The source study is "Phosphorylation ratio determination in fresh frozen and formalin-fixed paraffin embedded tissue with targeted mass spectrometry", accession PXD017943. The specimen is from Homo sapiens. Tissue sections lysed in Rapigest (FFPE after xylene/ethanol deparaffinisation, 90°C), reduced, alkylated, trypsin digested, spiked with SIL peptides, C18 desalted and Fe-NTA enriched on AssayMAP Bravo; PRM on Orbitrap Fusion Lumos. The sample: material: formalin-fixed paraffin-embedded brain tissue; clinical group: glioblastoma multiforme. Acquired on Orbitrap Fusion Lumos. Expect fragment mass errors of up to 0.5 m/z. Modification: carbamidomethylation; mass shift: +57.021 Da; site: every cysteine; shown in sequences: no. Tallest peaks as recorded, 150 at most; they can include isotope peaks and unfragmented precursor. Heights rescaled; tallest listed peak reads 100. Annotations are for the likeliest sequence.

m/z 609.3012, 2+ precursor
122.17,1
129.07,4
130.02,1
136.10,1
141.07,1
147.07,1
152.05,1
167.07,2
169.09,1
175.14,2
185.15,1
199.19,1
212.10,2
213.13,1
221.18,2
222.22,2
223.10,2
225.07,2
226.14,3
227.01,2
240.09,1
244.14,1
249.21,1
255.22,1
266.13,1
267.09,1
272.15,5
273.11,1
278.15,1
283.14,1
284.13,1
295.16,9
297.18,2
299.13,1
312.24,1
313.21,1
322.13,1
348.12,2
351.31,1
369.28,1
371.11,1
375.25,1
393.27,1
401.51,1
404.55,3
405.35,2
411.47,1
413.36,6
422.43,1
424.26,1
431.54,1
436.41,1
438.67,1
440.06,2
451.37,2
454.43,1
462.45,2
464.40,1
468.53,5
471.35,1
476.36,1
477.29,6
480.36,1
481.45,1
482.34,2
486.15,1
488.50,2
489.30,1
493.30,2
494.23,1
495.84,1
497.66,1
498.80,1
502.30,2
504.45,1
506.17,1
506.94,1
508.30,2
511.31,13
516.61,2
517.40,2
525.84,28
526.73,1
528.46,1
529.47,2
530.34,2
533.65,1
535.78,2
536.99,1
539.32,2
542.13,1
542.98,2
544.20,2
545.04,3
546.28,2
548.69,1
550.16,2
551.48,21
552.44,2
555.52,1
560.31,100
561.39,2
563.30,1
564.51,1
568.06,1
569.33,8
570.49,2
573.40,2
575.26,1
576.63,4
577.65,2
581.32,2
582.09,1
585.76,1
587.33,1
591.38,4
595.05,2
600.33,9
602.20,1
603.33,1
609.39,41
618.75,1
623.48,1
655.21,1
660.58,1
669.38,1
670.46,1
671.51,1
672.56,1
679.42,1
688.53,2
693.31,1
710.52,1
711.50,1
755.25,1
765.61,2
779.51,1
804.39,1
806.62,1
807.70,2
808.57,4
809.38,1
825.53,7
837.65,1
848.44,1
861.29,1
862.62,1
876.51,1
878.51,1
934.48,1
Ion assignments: 175.14 y1 +R, 272.15 y2 +P, 688.53 y5 +LFR, 825.53 y6 +H, 413.36 y6++, 477.29 y7++ +Q, 525.84 y8++ +P, 808.57 y6-NH3, 167.07 b2-H3PO4, 295.16 b3-H3PO4, 560.31 precursor-H3PO4++, 600.33 precursor-H2O++, 809.38 y6-NH3 isotope
Assignment: S(+79.97)PQHLFRPR (confident, 99%)
Formula: C51H81N18O15P
Monoisotopic mass: 1216.5866 Da
Precursor error: +1.0 ppm
Explained intensity: 40%
Bond coverage: 6 of 8
Protein's organism: Homo sapiens
Observed mass: 1216.588 Da
Stretches of unproven order: L5-R7